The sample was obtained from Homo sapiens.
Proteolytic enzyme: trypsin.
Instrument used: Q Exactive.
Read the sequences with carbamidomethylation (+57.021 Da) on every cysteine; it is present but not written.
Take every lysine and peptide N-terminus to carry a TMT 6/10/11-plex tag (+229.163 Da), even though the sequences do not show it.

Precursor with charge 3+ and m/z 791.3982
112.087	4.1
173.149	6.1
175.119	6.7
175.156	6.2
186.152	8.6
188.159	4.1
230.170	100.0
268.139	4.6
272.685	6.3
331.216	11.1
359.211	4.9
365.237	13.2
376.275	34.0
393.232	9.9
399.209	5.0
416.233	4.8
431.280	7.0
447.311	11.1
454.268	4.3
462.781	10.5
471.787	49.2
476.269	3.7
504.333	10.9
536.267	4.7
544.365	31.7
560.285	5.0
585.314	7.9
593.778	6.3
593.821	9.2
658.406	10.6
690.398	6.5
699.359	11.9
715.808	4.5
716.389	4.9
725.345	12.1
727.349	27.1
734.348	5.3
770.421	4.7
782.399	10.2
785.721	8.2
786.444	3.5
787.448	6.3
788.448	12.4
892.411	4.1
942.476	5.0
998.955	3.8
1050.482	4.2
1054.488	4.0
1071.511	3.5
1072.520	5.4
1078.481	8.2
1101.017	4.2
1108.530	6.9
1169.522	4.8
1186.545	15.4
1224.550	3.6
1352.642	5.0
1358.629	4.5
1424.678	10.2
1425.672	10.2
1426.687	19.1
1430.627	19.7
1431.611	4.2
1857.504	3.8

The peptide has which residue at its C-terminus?
K, lysine.

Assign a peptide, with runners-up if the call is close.
1. SRENPEEDEDQRNPAK | almost certain, 99%

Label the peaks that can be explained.
376.275 (y_1), 447.311 (y_2), 544.365 (y_3), 272.685 (y_3²⁺), 658.406 (y_4), 471.787 (y_6²⁺), 593.821 (y_8²⁺), 716.389 (b_4), 942.476 (b_6), 1071.511 (b_7), 536.267 (b_7²⁺), 1186.545 (b_8), 593.778 (b_8²⁺), 1430.627 (b_10), 715.808 (b_10²⁺), 998.955 (b_15²⁺), 585.314 (b_3-NH3), 699.359 (b_4-NH3), 1054.488 (b_7-NH3), 1169.522 (b_8-NH3), 785.721 (prec-NH3³⁺), 399.209 (int. QRN), 112.087 (immonium R-NH3), 230.170 (intact tag)